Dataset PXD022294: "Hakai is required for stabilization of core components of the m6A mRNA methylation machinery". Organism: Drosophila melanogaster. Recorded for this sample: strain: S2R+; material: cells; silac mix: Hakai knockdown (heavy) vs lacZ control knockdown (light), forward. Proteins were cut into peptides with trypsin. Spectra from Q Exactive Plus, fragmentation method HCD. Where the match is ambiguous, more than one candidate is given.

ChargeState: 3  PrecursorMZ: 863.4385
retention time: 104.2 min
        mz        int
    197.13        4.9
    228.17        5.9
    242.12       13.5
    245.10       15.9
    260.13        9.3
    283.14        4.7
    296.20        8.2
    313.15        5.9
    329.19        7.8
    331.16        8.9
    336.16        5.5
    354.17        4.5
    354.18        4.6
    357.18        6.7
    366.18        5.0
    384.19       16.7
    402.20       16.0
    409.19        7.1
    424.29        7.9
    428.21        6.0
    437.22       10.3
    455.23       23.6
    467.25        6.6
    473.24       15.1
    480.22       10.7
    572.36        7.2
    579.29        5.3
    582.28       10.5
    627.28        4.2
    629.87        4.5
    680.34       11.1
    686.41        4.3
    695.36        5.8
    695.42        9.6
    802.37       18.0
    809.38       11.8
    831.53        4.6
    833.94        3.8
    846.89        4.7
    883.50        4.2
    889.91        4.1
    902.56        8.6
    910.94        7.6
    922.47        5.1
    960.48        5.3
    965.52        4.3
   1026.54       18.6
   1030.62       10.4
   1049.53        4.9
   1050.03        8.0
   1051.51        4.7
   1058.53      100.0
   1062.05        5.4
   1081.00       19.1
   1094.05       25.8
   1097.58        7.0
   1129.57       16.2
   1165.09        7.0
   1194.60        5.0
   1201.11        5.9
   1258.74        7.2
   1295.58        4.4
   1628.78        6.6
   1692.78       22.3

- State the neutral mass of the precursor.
  2587.294 Da, the result of (m/z minus 1.00728) times 3.

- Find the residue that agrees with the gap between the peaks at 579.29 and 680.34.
  A gap of 101.05 fits threonine (T), residue mass 101.05.

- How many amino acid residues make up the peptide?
  25 residues in total.

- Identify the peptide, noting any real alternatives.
  1. TSAAAAPVVKPQTAEDELETVASM[+15.9949]R: firm

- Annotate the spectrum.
  409.19: y3, 480.22: y4, 579.29: y5, 680.34: y6, 809.38: y7, 922.47: y8, 1051.51: y9, 1295.58: y11, 1692.78: y15, 846.89: y15++, 910.94: y16++, 960.48: y17++, 1058.53: y19++, 1094.05: y20++, 1129.57: y21++, 1165.09: y22++, 260.13: b3, 331.16: b4, 402.20: b5, 473.24: b6, 1628.78: y15-CH4SO, 1026.54: y19-CH4SO++, 1049.53: y19-H2O++, 1050.03: y19-NH3++, 1062.05: y20-CH4SO++, 1097.58: y21-CH4SO++, 242.12: b3-H2O, 313.15: b4-H2O, 384.19: b5-H2O, 455.23: b6-H2O, 424.29: int PVVK